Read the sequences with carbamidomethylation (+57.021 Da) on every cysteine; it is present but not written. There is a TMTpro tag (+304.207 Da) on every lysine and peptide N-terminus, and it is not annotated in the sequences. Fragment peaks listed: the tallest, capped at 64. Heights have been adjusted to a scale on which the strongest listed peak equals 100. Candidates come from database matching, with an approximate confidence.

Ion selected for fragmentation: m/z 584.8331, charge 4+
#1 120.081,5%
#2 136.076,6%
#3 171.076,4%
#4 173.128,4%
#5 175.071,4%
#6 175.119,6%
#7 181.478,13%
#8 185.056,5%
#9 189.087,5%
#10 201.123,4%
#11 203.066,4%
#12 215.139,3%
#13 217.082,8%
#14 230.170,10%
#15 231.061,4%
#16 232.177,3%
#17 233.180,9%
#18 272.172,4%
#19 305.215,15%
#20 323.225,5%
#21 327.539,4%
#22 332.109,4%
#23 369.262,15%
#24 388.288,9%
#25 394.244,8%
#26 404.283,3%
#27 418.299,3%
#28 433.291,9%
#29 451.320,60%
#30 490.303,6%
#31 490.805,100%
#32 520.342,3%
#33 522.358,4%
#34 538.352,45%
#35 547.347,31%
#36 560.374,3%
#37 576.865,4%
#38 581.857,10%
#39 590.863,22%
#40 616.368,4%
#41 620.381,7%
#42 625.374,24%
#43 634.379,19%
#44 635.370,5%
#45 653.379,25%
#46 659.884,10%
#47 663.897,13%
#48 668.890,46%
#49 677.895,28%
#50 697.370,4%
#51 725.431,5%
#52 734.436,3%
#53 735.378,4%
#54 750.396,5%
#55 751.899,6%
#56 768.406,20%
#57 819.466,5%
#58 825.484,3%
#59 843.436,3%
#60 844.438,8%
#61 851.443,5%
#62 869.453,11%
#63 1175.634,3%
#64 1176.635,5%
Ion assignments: 451.320 -> y1 +K; 538.352 -> y2 +S; 653.379 -> y3 +D; 768.406 -> y4 +D; 869.453 -> y5 +T; 369.262 -> b1++ +K; 433.291 -> b2++ +Q; 490.805 -> b3++ +D; 547.347 -> b4++ +L; 590.863 -> b5++ +S; 634.379 -> b6++ +S; 677.895 -> b7++ +S; 734.436 -> b8++ +L; 520.342 -> y2-H2O; 635.370 -> y3-H2O; 750.396 -> y4-H2O; 851.443 -> y5-H2O; 581.857 -> b5-H2O++; 625.374 -> b6-H2O++; 668.890 -> b7-H2O++; 725.431 -> b8-H2O++; 173.128 -> int LS-CO; 175.071 -> int SS; 185.056 -> int DS-H2O; 189.087 -> int TD-CO; 201.123 -> int LS; 203.066 -> int DS; 215.139 -> int LT; 217.082 -> int TD; 231.061 -> int DD; 332.109 -> int TDD; 305.215 -> intact tag
Potential peptides: {"KQDLSSSLTDDSK": "firm, 99%"}
Precursor error: -0.8 ppm; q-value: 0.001; Stretches of unproven order: none

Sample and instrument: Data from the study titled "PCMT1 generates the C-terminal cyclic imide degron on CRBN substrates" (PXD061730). Organisms in this study: Homo sapiens and Mus musculus. Sample details: run type: fraction series; material: hippocampus; tmt channels: wild type and Crbn knockout mice (4 each); fraction: 7. Digestion enzyme: trypsin. Fragmentation by HCD; spectra measured on Orbitrap Eclipse.